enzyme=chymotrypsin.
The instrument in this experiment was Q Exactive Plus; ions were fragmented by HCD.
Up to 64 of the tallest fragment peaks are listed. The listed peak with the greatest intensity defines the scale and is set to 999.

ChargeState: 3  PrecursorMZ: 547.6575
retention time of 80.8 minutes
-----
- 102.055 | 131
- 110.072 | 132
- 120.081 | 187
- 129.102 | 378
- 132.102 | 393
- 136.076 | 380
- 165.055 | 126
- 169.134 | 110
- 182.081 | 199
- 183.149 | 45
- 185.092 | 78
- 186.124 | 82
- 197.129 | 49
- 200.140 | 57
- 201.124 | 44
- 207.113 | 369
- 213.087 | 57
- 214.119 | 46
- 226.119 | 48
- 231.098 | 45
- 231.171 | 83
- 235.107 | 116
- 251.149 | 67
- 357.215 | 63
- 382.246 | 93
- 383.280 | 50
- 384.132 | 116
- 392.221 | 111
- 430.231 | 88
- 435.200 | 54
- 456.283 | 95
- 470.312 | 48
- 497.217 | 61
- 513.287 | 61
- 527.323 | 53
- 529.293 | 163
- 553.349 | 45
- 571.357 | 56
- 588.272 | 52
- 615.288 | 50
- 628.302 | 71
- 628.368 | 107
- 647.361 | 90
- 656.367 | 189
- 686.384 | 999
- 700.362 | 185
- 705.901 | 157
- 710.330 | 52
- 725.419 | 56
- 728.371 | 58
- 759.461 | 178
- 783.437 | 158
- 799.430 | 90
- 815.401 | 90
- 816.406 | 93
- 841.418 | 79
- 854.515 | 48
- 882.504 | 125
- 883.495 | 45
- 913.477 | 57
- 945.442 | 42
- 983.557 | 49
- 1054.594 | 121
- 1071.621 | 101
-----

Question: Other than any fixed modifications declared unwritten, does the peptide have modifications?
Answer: No modification to report.

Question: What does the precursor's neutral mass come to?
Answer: Take the m/z, subtract 1.00728, multiply what remains by 3, and you get 1639.951 Da.

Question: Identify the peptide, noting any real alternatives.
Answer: RLLSTDPVTAKEVVL
Confidence: 0.99

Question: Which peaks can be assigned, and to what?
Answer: 102.055 is imm(E) | 132.102 is y1 | 231.171 is y2 | 357.215 is internal-KEV | 383.280 is b3 | 392.221 is b7++ | 430.231 is internal-TAKE | 456.283 is internal-KEVV | 470.312 is b4 | 553.349 is b5-H2O | 571.357 is b5 | 647.361 is b12-H2O++ | 656.367 is b12++ | 686.384 is b6 | 705.901 is b13++ | 759.461 is y7 | 783.437 is b7 | 854.515 is a8 | 882.504 is b8 | 983.557 is b9 | 1054.594 is b10

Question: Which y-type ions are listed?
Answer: y1, y2 and y7.

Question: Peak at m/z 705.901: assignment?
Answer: Ion b13++ is the peak at m/z 705.901: the first 13 residues (RLLSTDPVTAKEV), charge 2+.

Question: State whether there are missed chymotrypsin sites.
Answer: 2, on the C-terminal side of L2 and L3.

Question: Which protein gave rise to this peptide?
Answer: AP-2 complex subunit beta (AP2B1, P63010), residues 528 to 542.